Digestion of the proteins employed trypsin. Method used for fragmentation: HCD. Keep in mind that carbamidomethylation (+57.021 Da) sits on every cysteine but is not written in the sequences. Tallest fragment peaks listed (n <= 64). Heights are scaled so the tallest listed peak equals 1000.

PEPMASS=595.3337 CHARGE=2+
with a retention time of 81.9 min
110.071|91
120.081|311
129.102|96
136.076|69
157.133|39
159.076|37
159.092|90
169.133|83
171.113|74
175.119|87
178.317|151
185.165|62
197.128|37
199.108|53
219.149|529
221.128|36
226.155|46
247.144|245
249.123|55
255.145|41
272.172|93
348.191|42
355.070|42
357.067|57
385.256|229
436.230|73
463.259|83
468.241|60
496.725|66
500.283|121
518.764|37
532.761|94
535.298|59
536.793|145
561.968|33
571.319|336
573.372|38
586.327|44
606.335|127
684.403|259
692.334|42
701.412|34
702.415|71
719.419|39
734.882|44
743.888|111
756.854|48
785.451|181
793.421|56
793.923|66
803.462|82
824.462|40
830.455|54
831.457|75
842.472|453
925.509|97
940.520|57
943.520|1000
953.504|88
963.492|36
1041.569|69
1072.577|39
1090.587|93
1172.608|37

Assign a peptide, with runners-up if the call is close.
#1 VFTGTLADLPR [99%]

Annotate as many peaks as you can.
943.520 [y9]; 219.149 [a2]; 842.472 [y8]; 571.319 [y5]; 120.081 [imm(F)]; 684.403 [y6]; 247.144 [b2]; 385.256 [y3]; 785.451 [y7]; 536.793 [y10-H2O^2+]; 500.283 [y4]; 925.509 [y9-H2O]; 1090.587 [y10]; 272.172 [y2]; 175.119 [y1]; 463.259 [y9-H2O^2+]; 249.123 [int(FT)]; 586.327 [prec-H2O^2+]; 348.191 [b3]; 255.145 [y2-NH3]; 824.462 [y8-H2O]; 1072.577 [y10-H2O]; 159.076 [int(TG)]; 221.128 [int(FT-CO)]

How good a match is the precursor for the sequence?
The computed m/z is 595.3324; the error is therefore +2.2 ppm.

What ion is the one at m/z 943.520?
The signal at m/z 943.520 corresponds to y9, namely the last 9 residues (TGTLADLPR), charge 1+.

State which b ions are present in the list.
b2 and b3.